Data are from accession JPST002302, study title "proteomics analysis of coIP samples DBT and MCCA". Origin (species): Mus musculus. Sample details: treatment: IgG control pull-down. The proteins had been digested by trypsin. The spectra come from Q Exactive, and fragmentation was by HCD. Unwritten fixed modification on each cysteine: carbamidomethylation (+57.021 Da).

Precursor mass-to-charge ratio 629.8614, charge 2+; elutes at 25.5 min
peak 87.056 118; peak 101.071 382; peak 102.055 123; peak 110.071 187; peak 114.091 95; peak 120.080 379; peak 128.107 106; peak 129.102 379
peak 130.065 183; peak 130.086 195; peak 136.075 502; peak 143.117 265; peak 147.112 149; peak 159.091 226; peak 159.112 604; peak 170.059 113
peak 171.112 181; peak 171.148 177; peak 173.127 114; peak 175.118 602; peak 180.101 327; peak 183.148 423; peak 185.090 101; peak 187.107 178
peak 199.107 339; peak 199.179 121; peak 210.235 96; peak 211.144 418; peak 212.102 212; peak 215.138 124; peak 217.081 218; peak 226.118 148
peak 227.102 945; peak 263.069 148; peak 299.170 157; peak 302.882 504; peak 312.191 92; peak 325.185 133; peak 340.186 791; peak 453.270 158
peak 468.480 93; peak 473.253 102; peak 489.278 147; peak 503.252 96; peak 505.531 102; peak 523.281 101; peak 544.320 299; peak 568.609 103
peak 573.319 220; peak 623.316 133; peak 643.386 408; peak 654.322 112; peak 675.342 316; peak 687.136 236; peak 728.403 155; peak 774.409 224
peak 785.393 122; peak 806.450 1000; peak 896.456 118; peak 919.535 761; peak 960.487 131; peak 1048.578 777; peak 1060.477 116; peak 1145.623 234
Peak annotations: immonium Q = 101.071, immonium E = 102.055, immonium Y = 136.075, y1 = 175.118, a2 = 183.148, b2 = 211.144, a3 = 312.191, b3 = 340.186, b4 = 453.270, internal PEIY = 503.252, y4 = 544.320, y9^2 = 573.319, y5 = 643.386, y6 = 806.450, y7 = 919.535, y8 = 1048.578, y9 = 1145.623
Call: LPEIYVQLQR (0.99)
Mods: none; Formula: C58H95N15O16; Share of listed intensity explained: 43%; Neutral mass: 1257.708 Da; Order not fixed by the main ion series: Q7-Q9